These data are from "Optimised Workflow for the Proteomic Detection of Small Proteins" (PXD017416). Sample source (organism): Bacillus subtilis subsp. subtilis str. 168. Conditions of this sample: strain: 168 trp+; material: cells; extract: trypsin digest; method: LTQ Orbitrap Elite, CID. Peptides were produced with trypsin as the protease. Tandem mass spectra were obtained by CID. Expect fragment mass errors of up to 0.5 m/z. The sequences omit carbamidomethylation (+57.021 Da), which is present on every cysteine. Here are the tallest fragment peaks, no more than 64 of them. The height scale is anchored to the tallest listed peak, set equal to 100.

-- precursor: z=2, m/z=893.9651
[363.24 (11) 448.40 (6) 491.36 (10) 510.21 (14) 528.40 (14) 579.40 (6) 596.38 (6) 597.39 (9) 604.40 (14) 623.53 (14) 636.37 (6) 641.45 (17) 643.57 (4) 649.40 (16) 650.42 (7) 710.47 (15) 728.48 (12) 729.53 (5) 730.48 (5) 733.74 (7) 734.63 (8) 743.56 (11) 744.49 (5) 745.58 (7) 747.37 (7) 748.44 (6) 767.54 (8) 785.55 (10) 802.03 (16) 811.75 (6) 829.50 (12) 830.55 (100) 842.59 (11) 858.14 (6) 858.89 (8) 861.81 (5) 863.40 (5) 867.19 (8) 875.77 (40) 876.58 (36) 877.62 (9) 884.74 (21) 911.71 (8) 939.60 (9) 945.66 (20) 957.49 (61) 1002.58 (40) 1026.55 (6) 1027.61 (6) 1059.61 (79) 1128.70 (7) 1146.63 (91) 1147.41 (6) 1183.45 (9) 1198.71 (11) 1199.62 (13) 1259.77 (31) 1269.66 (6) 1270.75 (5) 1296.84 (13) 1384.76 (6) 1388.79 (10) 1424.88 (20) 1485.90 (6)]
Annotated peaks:
363.24: y_3
491.36: y_4
604.40: y_5
830.55: y_7
945.66: y_8
1002.58: y_9
1059.61: y_10
1146.63: y_11
1259.77: y_12
1388.79: y_13
745.58: y_14(2+)
802.03: y_15(2+)
528.40: b_5
641.45: b_6
728.48: b_7
785.55: b_8
842.59: b_9
957.49: b_10
1296.84: b_13
1424.88: b_14
1128.70: y_11-18
623.53: b_6-18
710.47: b_7-18
767.54: b_8-18
939.60: b_10-18
1026.55: a_11
729.53: b_7 M+1
Proposed sequence: ALLTEISGGDPELQSTR (99%)
PTMs: none
Molecular formula: C75H127N21O29
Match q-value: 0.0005
Protein's organism: Bacillus subtilis
Observed mass: 1785.916 Da
Residues whose order the peaks leave open: A1-L2, P11-E12, S15-R17